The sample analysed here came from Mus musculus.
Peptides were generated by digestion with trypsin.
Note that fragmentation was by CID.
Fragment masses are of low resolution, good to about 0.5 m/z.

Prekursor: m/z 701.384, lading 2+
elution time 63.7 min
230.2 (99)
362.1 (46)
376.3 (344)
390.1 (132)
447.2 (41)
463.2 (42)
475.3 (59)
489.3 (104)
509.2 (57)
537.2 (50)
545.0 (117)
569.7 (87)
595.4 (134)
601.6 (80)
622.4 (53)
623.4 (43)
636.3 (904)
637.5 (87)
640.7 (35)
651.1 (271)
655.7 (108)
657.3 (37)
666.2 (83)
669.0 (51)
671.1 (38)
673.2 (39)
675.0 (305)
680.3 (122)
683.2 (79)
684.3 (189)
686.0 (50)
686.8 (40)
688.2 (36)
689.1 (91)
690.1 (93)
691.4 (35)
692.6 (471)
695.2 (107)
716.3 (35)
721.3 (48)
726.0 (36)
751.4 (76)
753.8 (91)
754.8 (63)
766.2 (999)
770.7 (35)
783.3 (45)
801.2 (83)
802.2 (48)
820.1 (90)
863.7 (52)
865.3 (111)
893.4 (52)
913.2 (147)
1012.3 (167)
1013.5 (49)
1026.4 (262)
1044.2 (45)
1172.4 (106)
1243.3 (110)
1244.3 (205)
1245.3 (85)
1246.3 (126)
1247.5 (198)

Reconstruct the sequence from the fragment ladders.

The precursor has m/z 701.384 and charge 2+, which gives a neutral mass of 1400.753 Da.

From a start of water plus a proton (19.018), the y ions read from the C-terminal end:
y2 489.3: +470.3 = a gap that fits K(+229.16) + L/I (order open)
y3 636.3: +147.0 = F
y4 751.4: +115.1 = D
y5 865.3: +113.9 = N
y6 1012.3: +147.0 = F
Subtracting the last y ion from MH+: 389.5 = C(+57.02) with the terminal +229.16

Take a proton (1.007) as the start and read the b series from the N-terminus:
b1 390.1: +389.1 = C(+57.02) with the terminal +229.16
b2 537.2: +147.1 = F
b3 651.1: +113.9 = N
b4 766.2: +115.1 = D
b5 913.2: +147.0 = F
b6 1026.4: +113.2 = L/I
Gap between the last b ion and the whole peptide (MH+, less water): 357.4 = K(+229.16)

The peptide comes out as [TMT6plex]-C[Carbamidomethyl]FNDFIK[TMT6plex], calculated mass 1400.753 Da. The mass differences alone cannot distinguish L from I.

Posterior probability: 0.99
Assignments: 362.1 = a1 | 376.3 = y1 or y4²⁺ | 390.1 = b1 | 489.3 = y2 | 509.2 = a2 | 537.2 = b2 | 636.3 = y3 | 637.5 = y3+i | 651.1 = b3 | 692.6 = prec-H2O²⁺ | 751.4 = y4 | 766.2 = b4 | 865.3 = y5 | 913.2 = b5 | 1012.3 = y6 | 1026.4 = b6